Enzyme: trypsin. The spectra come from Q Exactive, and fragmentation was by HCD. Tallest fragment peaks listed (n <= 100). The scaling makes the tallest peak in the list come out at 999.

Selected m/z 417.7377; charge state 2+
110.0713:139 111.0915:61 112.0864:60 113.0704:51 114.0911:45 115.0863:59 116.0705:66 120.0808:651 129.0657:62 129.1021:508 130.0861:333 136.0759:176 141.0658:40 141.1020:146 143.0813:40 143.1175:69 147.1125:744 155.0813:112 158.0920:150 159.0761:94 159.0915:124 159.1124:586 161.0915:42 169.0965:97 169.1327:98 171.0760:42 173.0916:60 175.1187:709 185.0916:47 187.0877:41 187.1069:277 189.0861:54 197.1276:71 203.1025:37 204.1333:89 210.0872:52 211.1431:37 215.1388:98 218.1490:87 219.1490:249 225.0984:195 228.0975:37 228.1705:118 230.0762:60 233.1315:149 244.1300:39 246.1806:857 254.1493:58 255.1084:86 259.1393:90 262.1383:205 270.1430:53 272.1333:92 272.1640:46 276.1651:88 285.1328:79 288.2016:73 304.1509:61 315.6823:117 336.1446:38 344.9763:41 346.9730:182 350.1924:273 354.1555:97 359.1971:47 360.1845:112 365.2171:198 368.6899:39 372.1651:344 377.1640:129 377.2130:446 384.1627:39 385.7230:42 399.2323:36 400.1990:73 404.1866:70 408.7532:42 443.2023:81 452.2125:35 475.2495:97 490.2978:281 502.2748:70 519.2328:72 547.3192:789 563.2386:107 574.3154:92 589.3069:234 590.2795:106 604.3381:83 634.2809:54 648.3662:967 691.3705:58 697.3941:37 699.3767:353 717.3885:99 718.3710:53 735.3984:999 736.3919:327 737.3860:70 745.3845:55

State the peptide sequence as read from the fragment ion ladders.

The precursor is at m/z 417.7377, its charge is 2+, and its neutral mass is 833.461 Da.

y series, C-terminal end first, starting from the mass of water plus a proton (19.018):
y1 175.1187: +156.1009 = R
y2 276.1651: +101.0464 = T
y3 377.2130: +101.0479 = T
y4 490.2978: +113.0848 = L/I
y5 547.3192: +57.0214 = G
y6 648.3662: +101.0470 = T
y7 735.3984: +87.0322 = S
What is left from the last y ion to MH+: 99.07 = V

The assignment is VSTGLTTR, and calculation gives its mass as 833.461 Da. These steps cannot tell L from I.

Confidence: secure, 99%
Fragment matches:
175.1187	y1
276.1651	y2
377.2130	y3
490.2978	y4
547.3192	y5
648.3662	y6
735.3984	y7
187.1069	b2
158.0920	y1-NH3
259.1393	y2-NH3
360.1845	y3-NH3
315.6823	y6-H2O^2+
717.3885	y7-H2O
718.3710	y7-NH3
169.0965	b2-H2O
270.1430	b3-H2O
159.1124	a2
112.0864	imm. R-NH3